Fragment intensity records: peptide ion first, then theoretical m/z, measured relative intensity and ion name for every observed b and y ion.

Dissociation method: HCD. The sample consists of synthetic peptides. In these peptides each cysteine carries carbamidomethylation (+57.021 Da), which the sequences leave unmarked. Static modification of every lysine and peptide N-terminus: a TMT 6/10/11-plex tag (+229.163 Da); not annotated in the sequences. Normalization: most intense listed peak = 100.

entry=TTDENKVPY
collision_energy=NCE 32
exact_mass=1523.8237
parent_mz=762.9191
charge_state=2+
Peak m/z|rel_int|annotation
279.134|11.0|y2
331.218|5.0|b1
432.266|3.0|b2
547.292|18.0|b3
574.322|55.0|b6(2+)
623.856|100.0|b7(2+)
672.382|4.0|b8(2+)
676.335|5.0|b4
735.460|2.0|y4
790.378|5.0|b5
849.503|4.0|y5
978.546|8.0|y6
1093.573|4.0|y7
1147.636|5.0|b6
1194.620|4.0|y8
1246.704|5.0|b7

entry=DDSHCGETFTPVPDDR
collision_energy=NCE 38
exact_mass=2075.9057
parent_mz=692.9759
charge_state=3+
Peak m/z|rel_int|annotation
175.119|63.0|y1
251.616|2.0|y4(2+)
290.146|100.0|y2
342.661|35.0|b4(2+)
345.197|9.0|b1
349.677|2.0|y6(2+)
405.173|4.0|y3
422.676|45.0|b5(2+)
451.187|39.0|b6(2+)
460.224|54.0|b2
502.226|66.0|y4
515.708|70.0|b7(2+)
547.256|50.0|b3
566.232|26.0|b8(2+)
601.294|7.0|y5
639.767|4.0|b9(2+)
684.315|47.0|b4
690.290|2.0|b10(2+)
698.347|74.0|y6
799.394|21.0|y7
844.346|4.0|b5
901.367|2.0|b6
946.463|12.0|y8
1030.410|4.0|b7
1047.510|10.0|y9
1131.457|1.0|b8
1176.553|2.0|y10
1233.575|6.0|y11
1393.605|2.0|y12

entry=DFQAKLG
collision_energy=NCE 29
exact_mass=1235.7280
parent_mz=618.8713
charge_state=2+
Peak m/z|rel_int|annotation
345.197|66.7|b1
492.266|19.0|b2
524.813|100.0|b5(2+)
546.381|19.0|y3
581.355|95.2|b6(2+)
617.418|19.0|y4
620.324|19.0|b3
691.361|9.5|b4
745.477|9.5|y5
892.545|23.8|y6

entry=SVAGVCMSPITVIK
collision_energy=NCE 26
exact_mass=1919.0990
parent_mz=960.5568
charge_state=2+
Peak m/z|rel_int|annotation
317.202|23.0|b1
376.276|100.0|y1
416.271|53.0|b2
487.308|52.0|b3
489.360|51.0|y2
544.329|26.0|b4
588.428|21.0|y3
643.398|84.0|b5
689.476|29.0|y4
802.459|8.0|y13(2+)
803.428|34.0|b6
899.613|74.0|y6
934.469|38.0|b7
986.645|46.0|y7
1021.501|76.0|b8
1117.685|19.0|y8
1231.638|16.0|b10
1277.716|60.0|y9
1332.685|14.0|b11
1376.784|9.0|y10
1431.754|23.0|b12
1433.806|30.0|y11
1504.843|29.0|y12
1544.838|28.0|b13

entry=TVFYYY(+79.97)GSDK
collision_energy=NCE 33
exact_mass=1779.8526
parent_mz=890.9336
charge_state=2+
Peak m/z|rel_int|annotation
331.218|52.0|b1
376.276|100.0|y1
430.286|72.0|b2
491.303|10.0|y2
521.228|2.0|y6(2+)
577.355|54.0|b3
602.760|2.0|y7(2+)
635.356|26.0|y4
740.418|34.0|b4
878.386|18.0|y5
903.481|18.0|b5
1041.449|25.0|y6
1146.511|7.0|b6
1203.532|3.0|b7
1204.512|25.0|y7
1351.581|26.0|y8
1405.591|18.0|b9
1450.649|9.0|y9

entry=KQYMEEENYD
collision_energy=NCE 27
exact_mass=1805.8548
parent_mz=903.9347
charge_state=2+
Peak m/z|rel_int|annotation
297.108|8.0|y2
411.151|3.0|y3
540.194|1.0|y4
569.820|22.0|b5(2+)
587.428|7.0|b1
634.341|28.0|b6(2+)
698.863|52.0|b7(2+)
715.487|3.0|b2
755.884|100.0|b8(2+)
837.416|43.0|b9(2+)
878.550|3.0|b3
1009.591|3.0|b4
1138.633|3.0|b5
1267.676|3.0|b6
1396.718|2.0|b7

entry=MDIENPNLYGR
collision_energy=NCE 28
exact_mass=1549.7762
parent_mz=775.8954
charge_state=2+
Peak m/z|rel_int|annotation
175.119|17.0|y1
232.140|7.0|y2
361.211|30.0|b1
395.204|10.0|y3
476.238|100.0|b2
589.322|22.0|b3
718.364|50.0|b4
719.383|39.0|y6
832.407|53.0|b5
833.426|61.0|y7
962.469|22.0|y8
1043.503|14.0|b7
1075.553|71.0|y9
1156.587|14.0|b8
1190.580|32.0|y10